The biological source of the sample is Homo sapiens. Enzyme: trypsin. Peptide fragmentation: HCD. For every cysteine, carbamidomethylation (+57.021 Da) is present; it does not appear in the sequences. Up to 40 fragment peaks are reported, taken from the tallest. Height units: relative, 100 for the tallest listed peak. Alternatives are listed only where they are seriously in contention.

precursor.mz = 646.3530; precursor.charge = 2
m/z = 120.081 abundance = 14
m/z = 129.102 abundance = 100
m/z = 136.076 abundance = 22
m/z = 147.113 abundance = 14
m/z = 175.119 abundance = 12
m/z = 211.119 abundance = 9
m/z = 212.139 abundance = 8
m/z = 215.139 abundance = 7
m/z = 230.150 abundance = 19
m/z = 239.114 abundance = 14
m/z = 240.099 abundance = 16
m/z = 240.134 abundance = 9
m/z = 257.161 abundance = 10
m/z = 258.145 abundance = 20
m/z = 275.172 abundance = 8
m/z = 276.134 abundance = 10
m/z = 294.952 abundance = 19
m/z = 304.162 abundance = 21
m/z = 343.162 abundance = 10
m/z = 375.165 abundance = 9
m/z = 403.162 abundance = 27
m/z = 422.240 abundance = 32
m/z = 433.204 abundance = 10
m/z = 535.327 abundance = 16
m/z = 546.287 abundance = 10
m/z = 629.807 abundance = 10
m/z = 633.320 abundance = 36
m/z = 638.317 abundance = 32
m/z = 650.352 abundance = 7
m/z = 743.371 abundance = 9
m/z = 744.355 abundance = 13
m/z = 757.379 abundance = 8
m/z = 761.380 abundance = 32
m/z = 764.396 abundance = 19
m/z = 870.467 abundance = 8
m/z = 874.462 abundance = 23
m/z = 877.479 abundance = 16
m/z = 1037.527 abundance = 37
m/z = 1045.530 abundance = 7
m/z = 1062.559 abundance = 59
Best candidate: TKGQINDIFQK
Posterior probability: 0.99
Modifications: none | Elemental formula: C57H94N16O18 | Mass error: -1.4 ppm | Matched intensity: 54% | Bonds covered: 8 of 10 | Protein match: Angiopoietin-related protein 3 (ANGPTL3, Q9Y5C1) | Position in protein: 64-74 | Taxon: Homo sapiens | Precursor neutral mass: 1290.691 Da | Stretches of unproven order: T1-K2, G3-Q4
Labelled peaks: 147.113 is y1+, 275.172 is y2+, 422.240 is y3+, 535.327 is y4+, 650.352 is y5+, 764.396 is y6+, 877.479 is y7+, 1062.559 is y9+, 230.150 is b2+, 757.379 is b7+, 870.467 is b8+, 129.102 is y1-H2O+, 257.161 is y2-H2O+, 258.145 is y2-NH3+, 633.320 is y5-NH3+, 1045.530 is y9-NH3+, 212.139 is b2-H2O+, 343.162 is IND internal, 120.081 is imm(F)